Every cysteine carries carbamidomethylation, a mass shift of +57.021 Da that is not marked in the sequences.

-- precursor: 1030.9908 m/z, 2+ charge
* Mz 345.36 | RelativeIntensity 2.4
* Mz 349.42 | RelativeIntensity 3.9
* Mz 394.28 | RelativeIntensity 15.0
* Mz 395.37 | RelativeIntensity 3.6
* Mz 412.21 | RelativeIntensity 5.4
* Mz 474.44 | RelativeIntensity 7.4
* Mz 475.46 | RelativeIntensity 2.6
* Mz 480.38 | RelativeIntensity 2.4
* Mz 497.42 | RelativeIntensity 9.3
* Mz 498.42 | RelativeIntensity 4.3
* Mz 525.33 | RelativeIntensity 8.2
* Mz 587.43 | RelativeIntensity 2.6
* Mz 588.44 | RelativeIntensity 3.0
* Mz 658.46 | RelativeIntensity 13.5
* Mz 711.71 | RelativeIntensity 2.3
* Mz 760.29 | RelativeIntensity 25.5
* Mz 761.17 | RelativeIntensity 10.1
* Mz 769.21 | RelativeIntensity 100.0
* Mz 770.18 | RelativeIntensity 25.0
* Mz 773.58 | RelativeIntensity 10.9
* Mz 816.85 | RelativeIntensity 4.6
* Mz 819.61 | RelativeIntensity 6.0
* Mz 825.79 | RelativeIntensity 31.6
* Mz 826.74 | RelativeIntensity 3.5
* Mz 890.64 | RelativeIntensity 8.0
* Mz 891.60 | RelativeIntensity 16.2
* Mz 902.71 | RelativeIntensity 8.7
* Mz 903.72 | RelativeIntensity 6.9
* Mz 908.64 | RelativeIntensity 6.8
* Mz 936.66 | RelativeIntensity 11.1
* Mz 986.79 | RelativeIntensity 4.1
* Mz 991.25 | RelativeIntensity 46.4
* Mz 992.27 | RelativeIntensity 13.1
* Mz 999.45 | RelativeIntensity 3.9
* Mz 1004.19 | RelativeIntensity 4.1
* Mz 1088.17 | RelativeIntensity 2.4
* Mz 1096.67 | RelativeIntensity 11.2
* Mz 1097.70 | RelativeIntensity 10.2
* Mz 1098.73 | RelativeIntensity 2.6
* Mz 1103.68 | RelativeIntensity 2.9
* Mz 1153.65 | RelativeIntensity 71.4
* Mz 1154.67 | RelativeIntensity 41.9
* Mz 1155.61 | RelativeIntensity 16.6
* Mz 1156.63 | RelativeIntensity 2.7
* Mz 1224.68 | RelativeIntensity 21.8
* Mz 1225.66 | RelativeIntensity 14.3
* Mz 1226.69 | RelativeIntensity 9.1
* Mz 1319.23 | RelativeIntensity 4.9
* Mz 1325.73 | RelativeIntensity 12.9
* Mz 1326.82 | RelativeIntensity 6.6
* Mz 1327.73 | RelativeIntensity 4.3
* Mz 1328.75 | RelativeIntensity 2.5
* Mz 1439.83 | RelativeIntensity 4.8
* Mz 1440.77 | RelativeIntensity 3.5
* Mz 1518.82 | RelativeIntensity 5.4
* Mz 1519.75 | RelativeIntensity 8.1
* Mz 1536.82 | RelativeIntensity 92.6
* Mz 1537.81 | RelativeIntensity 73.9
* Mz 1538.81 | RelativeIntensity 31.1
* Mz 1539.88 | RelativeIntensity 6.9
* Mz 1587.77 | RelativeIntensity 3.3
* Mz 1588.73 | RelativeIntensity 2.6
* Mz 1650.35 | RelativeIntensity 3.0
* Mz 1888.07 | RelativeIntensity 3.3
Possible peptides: {"YTFLPNTAGCYDAIEAVR": "99%"}
PTMs: only the fixed ones
Monoisotopic mass: 2059.9673 Da
Error: -0.1 ppm
Intensity explained: 70%
Cleavages seen: 13 of 17
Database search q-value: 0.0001
Residues the ladder does not order: Y1-F3, A16-R18
Ion assignments: y3 at 345.36 | b3-H2O at 394.28 | b3-H2O iso1 at 395.37 | b3 at 412.21 | y4 at 474.44 | y4 iso1 at 475.46 | a4 at 497.42 | b4 at 525.33 | y5 at 587.43 | y6 at 658.46 | y14++ at 769.21 | y7 at 773.58 | b7-H2O at 819.61 | y15++ at 825.79 | b8-H2O at 890.64 | b8-NH3 at 891.60 | b8 at 908.64 | y8 at 936.66 | y9 at 1096.67 | y10 at 1153.65 | y10 iso1 at 1154.67 | y11 at 1224.68 | y11 iso1 at 1225.66 | y12 at 1325.73 | y12 iso1 at 1326.82 | y13 at 1439.83 | y13 iso1 at 1440.77 | y14-H2O at 1518.82 | y14-NH3 at 1519.75 | y14 at 1536.82 | y14 iso1 at 1537.81 | b14 at 1587.77 | b14 iso1 at 1588.73

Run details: Digestion: trypsin. Instrument of acquisition: LTQ Orbitrap Velos. MS2 resolution: low (0.5 m/z tolerance).